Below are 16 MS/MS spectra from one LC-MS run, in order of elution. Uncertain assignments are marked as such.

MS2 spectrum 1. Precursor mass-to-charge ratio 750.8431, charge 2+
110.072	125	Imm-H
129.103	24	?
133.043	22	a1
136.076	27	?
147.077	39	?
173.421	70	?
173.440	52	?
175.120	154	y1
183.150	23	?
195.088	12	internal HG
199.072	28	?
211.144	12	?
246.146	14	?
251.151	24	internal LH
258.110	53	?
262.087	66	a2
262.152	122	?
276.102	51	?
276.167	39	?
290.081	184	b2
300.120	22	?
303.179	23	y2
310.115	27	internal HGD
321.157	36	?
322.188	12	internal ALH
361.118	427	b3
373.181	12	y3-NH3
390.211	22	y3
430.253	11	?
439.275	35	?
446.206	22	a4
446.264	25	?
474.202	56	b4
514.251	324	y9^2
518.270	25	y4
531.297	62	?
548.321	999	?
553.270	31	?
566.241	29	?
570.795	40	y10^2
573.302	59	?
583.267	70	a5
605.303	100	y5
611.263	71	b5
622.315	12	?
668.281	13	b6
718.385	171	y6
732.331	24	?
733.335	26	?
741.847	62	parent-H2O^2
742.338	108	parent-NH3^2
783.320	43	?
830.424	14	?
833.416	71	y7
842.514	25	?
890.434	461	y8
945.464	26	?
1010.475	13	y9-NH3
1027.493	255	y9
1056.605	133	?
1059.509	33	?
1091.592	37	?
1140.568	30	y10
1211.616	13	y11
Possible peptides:
#1 C(cam)EALHGDISQSQR 0.90

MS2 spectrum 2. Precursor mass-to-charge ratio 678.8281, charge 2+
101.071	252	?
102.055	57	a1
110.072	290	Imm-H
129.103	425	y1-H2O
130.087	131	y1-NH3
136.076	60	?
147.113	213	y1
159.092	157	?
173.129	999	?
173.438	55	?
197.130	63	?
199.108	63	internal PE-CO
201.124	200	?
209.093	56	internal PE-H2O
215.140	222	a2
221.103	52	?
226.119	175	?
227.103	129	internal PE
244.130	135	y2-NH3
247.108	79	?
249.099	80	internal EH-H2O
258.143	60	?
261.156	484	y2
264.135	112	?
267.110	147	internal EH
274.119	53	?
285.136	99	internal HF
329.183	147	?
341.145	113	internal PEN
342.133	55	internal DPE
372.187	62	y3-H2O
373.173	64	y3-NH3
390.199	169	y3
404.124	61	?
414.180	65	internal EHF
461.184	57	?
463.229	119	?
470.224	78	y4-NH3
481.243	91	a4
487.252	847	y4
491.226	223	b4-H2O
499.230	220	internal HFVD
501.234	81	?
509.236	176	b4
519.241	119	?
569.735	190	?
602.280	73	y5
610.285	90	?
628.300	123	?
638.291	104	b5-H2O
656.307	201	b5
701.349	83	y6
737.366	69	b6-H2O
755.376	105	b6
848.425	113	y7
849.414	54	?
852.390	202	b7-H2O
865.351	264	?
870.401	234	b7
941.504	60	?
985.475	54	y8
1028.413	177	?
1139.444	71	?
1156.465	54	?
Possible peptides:
#1 EIEHFVDPENK 0.99

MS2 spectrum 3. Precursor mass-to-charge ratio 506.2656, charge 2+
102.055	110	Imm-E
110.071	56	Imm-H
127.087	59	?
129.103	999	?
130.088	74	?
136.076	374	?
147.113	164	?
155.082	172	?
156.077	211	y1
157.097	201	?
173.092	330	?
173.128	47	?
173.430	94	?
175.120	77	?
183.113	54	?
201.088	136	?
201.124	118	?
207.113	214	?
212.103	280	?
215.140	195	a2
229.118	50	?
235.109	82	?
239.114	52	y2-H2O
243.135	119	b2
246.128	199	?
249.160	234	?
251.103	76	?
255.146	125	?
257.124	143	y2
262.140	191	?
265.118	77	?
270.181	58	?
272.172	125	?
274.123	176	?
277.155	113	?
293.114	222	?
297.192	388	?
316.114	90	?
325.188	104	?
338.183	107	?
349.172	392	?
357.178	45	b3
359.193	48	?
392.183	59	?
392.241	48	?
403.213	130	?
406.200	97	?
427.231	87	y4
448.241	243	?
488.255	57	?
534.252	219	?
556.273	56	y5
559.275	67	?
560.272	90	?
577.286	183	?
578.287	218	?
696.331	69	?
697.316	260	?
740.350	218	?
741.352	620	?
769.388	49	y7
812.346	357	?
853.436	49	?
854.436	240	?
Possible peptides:
#1 IENVEGLTH 0.80
#2 something unlisted 0.20

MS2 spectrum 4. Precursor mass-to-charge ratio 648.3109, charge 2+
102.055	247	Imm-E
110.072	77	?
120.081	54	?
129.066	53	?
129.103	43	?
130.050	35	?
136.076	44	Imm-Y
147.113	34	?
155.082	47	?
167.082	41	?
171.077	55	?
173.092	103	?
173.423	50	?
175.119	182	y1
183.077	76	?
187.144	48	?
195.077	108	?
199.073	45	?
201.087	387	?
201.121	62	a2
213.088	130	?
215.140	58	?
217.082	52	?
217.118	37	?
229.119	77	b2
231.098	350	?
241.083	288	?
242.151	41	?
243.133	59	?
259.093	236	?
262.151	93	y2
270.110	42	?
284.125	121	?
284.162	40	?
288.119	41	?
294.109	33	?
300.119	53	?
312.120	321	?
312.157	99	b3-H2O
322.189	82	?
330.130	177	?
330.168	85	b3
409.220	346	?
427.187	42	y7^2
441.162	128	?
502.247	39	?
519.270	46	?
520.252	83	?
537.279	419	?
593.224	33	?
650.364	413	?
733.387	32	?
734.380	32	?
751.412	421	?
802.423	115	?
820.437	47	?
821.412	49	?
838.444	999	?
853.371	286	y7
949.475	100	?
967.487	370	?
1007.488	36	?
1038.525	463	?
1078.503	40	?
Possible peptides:
#1 LDTLPSEYDSR 0.45
#2 something unlisted 0.55

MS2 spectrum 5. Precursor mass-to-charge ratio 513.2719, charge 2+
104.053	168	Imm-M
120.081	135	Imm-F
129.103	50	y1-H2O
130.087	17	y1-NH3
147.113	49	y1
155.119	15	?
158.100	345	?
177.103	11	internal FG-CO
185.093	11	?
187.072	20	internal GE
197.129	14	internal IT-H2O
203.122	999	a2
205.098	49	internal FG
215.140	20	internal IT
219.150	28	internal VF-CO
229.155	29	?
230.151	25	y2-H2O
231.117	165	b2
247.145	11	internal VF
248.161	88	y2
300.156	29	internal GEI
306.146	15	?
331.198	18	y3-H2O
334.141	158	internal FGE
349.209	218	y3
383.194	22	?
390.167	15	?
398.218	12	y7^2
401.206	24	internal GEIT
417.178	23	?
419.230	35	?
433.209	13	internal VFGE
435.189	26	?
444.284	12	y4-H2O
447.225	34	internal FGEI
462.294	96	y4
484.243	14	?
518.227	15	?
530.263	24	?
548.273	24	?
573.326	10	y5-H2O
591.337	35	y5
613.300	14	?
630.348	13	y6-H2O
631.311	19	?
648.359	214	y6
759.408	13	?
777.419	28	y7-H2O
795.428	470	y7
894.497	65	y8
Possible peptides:
#1 MVFGEITTK 0.99

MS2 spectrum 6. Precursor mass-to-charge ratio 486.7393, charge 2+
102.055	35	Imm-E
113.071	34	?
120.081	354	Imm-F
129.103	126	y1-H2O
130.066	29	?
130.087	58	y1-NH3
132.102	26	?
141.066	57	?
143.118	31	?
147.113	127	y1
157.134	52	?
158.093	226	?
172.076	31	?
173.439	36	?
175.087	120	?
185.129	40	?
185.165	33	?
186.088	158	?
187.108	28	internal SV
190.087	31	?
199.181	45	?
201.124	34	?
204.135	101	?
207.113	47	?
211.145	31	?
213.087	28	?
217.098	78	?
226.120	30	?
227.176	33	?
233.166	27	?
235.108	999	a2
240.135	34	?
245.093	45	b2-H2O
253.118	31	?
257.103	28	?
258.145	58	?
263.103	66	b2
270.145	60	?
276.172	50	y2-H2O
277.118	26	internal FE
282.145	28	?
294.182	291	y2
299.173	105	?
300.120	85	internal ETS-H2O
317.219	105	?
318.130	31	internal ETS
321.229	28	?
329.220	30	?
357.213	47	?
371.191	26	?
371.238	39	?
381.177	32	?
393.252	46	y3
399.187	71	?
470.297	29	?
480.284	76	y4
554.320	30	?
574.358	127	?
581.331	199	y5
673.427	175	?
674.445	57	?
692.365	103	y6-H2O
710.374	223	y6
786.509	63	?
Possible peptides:
#1 DFETSVFK 0.99

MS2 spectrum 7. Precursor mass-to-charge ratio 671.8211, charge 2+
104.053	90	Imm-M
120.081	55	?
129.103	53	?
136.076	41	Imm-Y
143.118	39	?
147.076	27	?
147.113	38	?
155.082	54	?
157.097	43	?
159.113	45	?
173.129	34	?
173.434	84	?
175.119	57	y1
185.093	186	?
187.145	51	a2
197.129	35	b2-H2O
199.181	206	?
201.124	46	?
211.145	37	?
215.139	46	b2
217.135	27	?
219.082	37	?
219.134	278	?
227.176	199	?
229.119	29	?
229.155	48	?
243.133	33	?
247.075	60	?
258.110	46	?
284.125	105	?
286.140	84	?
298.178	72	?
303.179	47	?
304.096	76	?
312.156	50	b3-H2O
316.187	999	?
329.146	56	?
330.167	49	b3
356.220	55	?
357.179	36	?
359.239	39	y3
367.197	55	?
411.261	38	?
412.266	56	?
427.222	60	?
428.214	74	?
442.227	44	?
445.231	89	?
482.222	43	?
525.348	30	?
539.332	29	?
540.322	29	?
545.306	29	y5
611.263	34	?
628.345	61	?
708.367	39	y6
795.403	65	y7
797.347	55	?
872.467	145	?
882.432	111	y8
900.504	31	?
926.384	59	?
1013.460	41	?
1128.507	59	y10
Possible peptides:
#1 LTDMSSYADALR 0.99

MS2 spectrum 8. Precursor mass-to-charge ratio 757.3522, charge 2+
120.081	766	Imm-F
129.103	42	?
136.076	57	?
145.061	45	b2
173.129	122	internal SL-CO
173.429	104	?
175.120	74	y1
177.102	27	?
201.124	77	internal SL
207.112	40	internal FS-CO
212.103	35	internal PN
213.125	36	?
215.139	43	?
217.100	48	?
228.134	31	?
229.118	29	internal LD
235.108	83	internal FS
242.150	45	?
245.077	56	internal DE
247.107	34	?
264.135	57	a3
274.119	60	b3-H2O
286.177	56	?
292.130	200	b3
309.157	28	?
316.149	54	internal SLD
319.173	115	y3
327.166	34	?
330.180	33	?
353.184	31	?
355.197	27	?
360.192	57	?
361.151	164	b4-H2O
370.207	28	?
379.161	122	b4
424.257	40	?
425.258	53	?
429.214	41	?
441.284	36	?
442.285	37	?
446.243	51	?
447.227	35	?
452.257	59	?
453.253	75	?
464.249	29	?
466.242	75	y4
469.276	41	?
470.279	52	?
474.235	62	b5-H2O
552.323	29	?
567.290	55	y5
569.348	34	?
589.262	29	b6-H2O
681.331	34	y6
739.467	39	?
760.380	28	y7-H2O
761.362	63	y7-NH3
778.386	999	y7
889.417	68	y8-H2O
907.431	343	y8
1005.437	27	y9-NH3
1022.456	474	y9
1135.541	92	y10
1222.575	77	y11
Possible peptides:
#1 SGFSLDEPNTFGSR 0.99

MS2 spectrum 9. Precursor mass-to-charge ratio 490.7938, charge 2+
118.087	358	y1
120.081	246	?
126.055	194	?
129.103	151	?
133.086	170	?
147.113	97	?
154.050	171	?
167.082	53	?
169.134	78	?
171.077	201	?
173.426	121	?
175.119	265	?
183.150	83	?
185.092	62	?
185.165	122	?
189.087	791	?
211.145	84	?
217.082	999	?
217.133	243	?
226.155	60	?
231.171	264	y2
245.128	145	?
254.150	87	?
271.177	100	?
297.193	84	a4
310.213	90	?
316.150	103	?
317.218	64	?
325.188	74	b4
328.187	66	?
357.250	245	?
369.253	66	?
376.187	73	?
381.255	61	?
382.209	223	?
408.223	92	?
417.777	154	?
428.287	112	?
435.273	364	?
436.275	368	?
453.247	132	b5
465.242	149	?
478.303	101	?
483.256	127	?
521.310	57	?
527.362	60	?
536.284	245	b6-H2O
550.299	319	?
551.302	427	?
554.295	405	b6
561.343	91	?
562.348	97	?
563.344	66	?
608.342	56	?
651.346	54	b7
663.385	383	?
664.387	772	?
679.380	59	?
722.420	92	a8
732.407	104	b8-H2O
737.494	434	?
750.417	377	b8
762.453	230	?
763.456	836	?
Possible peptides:
#1 APGVQTPVIV 0.99

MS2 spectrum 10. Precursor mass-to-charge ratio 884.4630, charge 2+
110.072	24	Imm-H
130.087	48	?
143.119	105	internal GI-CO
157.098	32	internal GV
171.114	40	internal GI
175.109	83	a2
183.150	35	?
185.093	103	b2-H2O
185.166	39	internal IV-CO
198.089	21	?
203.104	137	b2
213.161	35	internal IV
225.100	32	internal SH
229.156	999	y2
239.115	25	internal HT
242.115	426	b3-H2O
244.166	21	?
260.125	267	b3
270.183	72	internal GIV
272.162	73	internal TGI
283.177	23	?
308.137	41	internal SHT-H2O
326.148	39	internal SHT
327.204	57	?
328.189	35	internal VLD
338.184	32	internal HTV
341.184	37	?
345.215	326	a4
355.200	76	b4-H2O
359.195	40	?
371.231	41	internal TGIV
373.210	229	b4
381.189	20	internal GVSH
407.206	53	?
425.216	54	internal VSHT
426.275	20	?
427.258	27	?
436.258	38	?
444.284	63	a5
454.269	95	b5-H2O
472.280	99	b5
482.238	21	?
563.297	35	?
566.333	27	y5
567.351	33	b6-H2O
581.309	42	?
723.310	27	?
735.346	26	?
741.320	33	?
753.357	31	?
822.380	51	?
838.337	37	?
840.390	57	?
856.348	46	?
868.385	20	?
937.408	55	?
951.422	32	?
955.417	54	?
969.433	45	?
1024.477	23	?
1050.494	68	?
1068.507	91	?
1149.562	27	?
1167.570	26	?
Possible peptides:
#1 TTGIVLDSGDGVSHTVPI 0.90

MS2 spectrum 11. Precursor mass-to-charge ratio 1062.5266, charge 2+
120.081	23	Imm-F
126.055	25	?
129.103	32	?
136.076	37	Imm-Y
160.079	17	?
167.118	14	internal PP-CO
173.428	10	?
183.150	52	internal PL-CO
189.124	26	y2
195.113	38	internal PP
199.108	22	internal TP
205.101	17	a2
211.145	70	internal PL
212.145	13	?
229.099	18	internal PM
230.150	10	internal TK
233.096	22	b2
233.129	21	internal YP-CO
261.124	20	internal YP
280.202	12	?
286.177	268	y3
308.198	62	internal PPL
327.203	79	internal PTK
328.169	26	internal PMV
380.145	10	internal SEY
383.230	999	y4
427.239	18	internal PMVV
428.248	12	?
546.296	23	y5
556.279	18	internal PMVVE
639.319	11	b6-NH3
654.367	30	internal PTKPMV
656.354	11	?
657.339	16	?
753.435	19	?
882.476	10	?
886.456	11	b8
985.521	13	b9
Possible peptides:
#1 MTPTKPMVVETFSEYPPLG 0.90

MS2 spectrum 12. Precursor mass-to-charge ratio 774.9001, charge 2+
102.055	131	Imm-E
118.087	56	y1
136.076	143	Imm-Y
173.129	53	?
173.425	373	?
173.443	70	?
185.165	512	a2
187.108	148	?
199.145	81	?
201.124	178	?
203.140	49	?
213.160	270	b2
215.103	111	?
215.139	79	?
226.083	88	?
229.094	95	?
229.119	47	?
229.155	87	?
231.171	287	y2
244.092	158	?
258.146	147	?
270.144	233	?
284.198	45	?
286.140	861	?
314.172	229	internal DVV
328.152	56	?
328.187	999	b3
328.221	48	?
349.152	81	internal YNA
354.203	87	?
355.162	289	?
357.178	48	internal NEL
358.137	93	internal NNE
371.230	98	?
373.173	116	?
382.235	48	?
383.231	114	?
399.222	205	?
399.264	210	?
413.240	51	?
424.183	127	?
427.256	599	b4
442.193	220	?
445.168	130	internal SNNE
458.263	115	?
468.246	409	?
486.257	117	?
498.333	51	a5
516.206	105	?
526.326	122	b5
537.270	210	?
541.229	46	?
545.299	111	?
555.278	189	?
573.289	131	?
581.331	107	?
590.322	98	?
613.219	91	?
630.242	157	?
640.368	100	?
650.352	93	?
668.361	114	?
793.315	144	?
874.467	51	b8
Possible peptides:
#1 VLDVVYNASNNELV 0.99

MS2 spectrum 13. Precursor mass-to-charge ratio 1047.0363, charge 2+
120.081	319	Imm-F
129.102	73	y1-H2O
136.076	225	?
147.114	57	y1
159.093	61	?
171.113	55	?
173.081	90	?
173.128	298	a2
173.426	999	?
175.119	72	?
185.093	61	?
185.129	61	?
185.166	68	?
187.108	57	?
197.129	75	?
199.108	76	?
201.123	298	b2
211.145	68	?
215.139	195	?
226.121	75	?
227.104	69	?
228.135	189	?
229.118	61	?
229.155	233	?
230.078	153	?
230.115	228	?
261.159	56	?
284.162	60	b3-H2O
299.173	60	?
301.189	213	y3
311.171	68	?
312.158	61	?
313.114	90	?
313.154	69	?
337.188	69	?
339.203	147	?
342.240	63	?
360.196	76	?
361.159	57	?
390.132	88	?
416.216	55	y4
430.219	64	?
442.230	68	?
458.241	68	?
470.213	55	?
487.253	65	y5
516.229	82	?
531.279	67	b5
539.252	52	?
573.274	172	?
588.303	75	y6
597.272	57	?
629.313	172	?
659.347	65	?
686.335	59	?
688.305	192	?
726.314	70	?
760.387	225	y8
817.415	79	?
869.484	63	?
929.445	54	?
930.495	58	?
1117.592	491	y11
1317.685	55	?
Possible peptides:
#1 SLTQTNMSLPFITATADGPK 0.99

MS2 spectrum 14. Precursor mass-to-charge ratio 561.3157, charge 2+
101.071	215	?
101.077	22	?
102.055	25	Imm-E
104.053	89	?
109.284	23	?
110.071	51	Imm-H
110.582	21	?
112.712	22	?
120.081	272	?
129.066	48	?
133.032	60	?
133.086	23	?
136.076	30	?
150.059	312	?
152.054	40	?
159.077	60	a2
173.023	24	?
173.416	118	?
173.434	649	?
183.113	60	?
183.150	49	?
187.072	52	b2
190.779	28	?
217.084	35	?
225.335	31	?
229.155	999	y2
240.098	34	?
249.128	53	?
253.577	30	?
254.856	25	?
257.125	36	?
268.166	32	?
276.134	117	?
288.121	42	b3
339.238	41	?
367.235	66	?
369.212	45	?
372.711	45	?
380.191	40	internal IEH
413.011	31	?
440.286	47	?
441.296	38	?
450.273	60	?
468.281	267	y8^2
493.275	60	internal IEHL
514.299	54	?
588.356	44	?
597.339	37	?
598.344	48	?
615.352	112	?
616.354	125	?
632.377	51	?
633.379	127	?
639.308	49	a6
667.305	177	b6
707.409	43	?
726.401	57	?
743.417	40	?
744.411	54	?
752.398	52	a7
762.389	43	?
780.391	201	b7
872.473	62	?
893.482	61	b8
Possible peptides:
#1 DATIEHLLPI 0.95

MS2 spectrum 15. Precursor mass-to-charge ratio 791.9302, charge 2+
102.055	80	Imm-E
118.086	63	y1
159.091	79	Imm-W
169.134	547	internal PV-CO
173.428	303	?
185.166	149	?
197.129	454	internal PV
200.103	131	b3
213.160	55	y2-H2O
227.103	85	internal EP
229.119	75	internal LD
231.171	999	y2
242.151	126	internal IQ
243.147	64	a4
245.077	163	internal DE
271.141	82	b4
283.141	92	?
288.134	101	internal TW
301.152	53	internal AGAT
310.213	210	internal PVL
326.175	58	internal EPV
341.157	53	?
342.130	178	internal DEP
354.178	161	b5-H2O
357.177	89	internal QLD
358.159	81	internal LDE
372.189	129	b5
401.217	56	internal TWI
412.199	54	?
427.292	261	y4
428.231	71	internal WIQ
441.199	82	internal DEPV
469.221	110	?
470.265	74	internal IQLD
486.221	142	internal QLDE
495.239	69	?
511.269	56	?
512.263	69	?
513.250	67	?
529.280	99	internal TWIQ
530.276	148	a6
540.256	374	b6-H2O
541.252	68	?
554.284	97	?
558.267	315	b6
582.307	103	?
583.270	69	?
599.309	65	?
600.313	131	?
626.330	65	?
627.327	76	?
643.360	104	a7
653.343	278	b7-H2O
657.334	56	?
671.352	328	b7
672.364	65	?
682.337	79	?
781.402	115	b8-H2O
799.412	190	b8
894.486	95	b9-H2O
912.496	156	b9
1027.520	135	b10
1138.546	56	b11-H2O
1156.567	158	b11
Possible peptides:
#1 AAGATWIQLDEPVLV 0.99

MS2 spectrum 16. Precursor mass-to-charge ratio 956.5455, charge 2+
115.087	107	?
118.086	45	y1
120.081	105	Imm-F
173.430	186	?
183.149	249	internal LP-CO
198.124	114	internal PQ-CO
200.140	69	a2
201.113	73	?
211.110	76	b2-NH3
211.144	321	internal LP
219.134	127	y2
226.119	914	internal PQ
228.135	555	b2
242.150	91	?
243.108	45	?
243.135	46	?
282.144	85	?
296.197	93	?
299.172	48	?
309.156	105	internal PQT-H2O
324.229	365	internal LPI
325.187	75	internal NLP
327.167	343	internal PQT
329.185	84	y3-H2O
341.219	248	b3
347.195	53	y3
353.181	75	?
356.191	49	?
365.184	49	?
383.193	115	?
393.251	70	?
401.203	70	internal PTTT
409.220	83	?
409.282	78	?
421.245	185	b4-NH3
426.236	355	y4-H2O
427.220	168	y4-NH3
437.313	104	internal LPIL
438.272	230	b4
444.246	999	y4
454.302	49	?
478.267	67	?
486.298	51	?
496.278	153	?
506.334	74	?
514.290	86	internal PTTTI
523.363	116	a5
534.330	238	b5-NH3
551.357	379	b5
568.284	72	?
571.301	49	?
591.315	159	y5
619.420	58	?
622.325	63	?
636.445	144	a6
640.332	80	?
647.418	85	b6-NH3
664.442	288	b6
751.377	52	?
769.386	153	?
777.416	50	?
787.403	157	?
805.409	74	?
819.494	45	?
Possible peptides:
#1 LNLPILPTTTIGSFPQTV 0.99

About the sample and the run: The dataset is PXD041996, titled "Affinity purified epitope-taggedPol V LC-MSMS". The sample under study is from Arabidopsis thaliana. Sample details: strain: T87 cell line; material: cultured cells; genotype: stably expressing 3xFLAG-10xHis-NRPE1 and GFP; extract: anti-FLAG affinity purified Pol V complex; medium: JPL3 medium. Cleavage enzyme: trypsin. How were the spectra acquired? On Q Exactive, using HCD.